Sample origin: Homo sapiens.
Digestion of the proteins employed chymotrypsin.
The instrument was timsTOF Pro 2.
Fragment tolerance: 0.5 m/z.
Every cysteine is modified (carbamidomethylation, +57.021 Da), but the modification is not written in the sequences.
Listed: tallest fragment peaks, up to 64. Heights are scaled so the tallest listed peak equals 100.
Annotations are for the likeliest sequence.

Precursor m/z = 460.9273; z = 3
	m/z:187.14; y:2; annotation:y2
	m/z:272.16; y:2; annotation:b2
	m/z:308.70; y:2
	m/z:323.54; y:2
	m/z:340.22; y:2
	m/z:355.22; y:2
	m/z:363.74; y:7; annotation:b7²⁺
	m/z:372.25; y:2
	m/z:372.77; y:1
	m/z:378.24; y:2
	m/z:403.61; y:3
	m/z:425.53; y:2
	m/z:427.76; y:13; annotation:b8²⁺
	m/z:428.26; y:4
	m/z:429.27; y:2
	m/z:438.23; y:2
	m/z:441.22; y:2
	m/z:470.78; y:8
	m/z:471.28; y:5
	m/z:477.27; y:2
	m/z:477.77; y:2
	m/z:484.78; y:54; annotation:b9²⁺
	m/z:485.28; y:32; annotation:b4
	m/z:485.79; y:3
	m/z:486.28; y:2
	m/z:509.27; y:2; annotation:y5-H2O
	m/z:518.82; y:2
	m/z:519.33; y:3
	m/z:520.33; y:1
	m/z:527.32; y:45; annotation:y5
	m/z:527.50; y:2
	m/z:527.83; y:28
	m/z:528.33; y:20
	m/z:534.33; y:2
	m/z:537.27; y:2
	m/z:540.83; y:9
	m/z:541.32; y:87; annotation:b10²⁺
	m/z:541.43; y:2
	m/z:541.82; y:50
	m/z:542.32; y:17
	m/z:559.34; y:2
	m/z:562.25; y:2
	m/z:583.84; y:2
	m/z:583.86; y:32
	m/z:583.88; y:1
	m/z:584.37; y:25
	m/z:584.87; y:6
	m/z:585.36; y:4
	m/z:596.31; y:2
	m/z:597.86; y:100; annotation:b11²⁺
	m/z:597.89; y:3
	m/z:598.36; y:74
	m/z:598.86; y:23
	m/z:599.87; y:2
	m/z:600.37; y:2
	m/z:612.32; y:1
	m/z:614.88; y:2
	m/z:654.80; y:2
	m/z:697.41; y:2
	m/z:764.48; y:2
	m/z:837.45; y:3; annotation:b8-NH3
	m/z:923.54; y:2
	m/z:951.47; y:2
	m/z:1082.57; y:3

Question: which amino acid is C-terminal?
A, alanine.

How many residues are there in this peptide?
Its length is 13 residues.

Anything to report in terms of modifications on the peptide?
No, there is none to report.

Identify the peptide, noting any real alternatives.
- RDGRGALQNIIPA	very high